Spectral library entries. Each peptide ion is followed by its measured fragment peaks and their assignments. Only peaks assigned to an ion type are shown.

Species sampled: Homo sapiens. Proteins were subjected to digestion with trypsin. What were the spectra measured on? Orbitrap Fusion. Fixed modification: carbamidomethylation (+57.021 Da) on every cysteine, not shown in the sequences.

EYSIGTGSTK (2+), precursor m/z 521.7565
129.102; 6% <y1-H2O>
136.076; 21% <immonium Y>
147.113; 5% <y1>
173.128; 20% <SI-CO internal>
201.124; 3% <SI internal>
230.150; 4% <y2-H2O>
248.161; 14% <y2>
265.119; 49% <a2>
275.103; 12% <b2-H2O>
293.114; 7% <b2>
335.193; 8% <y3>
362.135; 12% <b3-H2O>
374.204; 3% <y4-H2O>
392.215; 15% <y4>
493.262; 14% <y5>
532.273; 19% <y6-H2O>
550.284; 100% <y6>
663.368; 19% <y7>
732.390; 6% <y8-H2O>
750.399; 43% <y8>
ID confidence: 99%

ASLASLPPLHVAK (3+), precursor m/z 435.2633
129.102; 20% <y1-H2O>
131.082; 15% <a2>
147.113; 9% <y1>
157.134; 12% <LA-CO internal>
159.076; 17% <b2>
185.129; 11% <LA internal>
201.124; 10% <y2-NH3>
251.150; 10% <LH internal>
254.150; 40% <b3-H2O>
272.161; 12% <b3>
332.710; 10% <y6++>
348.205; 13% <PLH internal>
350.218; 8% <LHV internal>
381.238; 40% <y7++>
445.258; 24% <PPLH internal>
447.273; 13% <PLHV internal>
454.277; 14% <y4>
518.309; 15% <PLHVA internal>
544.326; 20% <PPLHV internal>
567.364; 13% <y5>
664.416; 69% <y6>
761.468; 100% <y7>
ID confidence: 99%